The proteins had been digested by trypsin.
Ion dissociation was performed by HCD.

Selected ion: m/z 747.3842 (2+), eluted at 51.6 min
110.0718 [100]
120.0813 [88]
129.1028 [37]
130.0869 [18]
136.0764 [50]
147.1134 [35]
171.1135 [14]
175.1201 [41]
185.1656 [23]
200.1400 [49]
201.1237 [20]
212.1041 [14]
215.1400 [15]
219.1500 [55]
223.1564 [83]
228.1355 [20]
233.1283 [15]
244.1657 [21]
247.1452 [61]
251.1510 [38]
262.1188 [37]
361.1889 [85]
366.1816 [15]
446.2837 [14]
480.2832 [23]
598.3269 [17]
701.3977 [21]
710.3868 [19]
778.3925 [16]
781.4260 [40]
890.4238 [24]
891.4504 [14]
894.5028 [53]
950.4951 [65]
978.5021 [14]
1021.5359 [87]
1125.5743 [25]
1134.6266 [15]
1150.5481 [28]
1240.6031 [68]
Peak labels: 175.1201 is y1 | 710.3868 is y6 | 781.4260 is y7 | 894.5028 is y8 | 136.0764 is imm(Y)
Proposed peptide: VDGNDVLATYSAIR (prob. 90%)
Theoretical neutral mass: 1492.7522 Da
Mass error: +1.1 ppm
Intensity explained: 14%
Cleavages seen: 4 of 13
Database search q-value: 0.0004
Precursor neutral mass: 1492.754 Da
Order taken from the database: V1-V6, T9-I13